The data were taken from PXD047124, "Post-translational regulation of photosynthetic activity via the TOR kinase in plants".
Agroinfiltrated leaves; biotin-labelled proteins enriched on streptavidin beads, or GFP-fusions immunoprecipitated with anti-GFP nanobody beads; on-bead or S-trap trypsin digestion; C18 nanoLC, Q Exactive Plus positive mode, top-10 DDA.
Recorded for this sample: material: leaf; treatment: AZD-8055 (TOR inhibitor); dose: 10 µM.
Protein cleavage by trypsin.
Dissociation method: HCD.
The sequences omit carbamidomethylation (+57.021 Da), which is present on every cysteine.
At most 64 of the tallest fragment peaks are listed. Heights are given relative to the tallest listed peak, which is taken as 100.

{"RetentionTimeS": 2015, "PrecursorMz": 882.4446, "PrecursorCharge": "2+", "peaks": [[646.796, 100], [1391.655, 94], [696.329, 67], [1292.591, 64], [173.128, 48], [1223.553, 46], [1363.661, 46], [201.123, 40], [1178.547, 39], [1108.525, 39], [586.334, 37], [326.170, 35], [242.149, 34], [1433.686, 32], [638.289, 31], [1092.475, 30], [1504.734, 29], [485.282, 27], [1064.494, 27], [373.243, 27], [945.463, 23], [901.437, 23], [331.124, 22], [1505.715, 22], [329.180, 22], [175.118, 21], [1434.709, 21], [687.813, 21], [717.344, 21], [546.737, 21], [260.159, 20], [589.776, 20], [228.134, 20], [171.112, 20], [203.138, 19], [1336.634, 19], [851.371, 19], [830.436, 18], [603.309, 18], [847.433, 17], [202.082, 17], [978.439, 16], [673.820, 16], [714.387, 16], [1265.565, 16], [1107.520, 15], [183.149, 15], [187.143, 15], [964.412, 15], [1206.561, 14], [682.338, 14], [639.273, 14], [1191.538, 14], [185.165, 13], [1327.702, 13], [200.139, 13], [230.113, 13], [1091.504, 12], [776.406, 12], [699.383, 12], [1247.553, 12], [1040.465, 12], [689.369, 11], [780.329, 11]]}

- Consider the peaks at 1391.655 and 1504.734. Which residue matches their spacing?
  Between the peaks lies a gap of 113.079, matching leucine or isoleucine (L/I), for which the residue mass is 113.084.

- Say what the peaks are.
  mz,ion
171.112,int. IG
173.128,a2+
200.139,int. VQ-CO
201.123,b2+
203.138,y2+
228.134,int. VQ
242.149,y3-H2O+
260.159,y3+
329.180,b3+
373.243,y4+
589.776,b10++
638.289,b11-NH3++
646.796,b11++
687.813,b12-NH3++
696.329,b12++
699.383,b6+
901.437,b8+
1064.494,b9+
1178.547,b10+
1292.591,b11+
1336.634,y12+
1363.661,a12+
1391.655,b12+
1504.734,b13+

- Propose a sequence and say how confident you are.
  * TVQVDRSDYNNVIGAL	strong

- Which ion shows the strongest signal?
  Ion: b11++. m/z: 646.796. Corresponds to the first 11 residues (TVQVDRSDYNN), charge 2+.

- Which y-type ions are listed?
  y2, y3, y4 and y12.

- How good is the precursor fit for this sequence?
  Theoretical m/z 882.4498; mass error -5.9 ppm.